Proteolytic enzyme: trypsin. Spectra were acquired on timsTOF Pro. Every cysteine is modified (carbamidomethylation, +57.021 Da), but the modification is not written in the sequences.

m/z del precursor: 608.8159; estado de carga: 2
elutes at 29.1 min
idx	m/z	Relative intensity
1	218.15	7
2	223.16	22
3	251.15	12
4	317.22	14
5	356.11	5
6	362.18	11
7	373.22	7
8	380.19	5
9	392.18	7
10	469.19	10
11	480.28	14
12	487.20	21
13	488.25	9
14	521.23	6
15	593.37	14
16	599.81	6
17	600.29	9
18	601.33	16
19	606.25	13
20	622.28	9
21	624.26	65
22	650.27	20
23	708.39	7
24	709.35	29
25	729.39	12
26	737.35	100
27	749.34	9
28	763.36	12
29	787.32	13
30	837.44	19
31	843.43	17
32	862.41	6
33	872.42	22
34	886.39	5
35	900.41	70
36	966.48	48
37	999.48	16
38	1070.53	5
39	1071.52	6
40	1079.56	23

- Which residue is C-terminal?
  Lysine (K).

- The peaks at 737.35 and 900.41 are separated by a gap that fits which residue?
  Gap: 163.06 | Match: tyrosine (Y) | Residue mass: 163.06

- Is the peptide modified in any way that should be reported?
  None.

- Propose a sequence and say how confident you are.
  {"HIEEDLYVAK": "almost certain"}

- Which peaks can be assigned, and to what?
  218.15 [y2] | 317.22 [y3] | 480.28 [y4] | 593.37 [y5] | 708.39 [y6] | 837.44 [y7] | 966.48 [y8] | 1079.56 [y9] | 251.15 [b2] | 380.19 [b3] | 624.26 [b5] | 737.35 [b6] | 900.41 [b7] | 999.48 [b8] | 1070.53 [b9] | 362.18 [b3-H2O] | 606.25 [b5-H2O] | 223.16 [a2] | 709.35 [a6] | 872.42 [a7] | 599.81 [prec-H2O++] | 392.18 [int DLY] | 487.20 [int IEED] | 521.23 [int EDLY] | 1071.52 [b9 M+1]

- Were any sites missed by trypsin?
  No site was missed.